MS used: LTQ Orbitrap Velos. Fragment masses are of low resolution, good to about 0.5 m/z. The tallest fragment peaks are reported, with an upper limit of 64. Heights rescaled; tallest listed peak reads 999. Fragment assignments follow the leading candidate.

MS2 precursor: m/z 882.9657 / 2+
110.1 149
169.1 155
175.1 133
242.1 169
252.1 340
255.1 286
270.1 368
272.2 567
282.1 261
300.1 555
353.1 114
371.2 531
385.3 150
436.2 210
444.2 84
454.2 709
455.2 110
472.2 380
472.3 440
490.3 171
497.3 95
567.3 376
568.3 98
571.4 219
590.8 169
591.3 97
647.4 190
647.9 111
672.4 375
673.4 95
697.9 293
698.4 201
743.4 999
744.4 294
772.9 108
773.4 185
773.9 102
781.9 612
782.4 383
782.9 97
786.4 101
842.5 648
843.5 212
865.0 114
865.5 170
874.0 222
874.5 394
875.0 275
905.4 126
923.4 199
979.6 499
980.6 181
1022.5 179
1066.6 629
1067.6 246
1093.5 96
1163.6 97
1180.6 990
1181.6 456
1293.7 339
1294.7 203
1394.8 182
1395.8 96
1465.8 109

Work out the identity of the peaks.
y1 (175.1), y6 (842.5), y9 (1180.6), y9^2 (590.8), y10 (1293.7), y10^2 (647.4), b2 (272.2), b3 (385.3), b4 (472.3), b6 (698.4), y9-17 (1163.6), b2-17 (255.1), prec-18^2 (874.5), y6 13C (843.5), y9 13C (1181.6), y10 13C (1294.7)

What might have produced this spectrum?
(ac)-TKLSIIPQEPT(ph)LFR, probability 0.98

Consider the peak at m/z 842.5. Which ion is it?
m/z 842.5 is labelled y6, which refers to the last 6 residues (EPTLFR), charge 1+.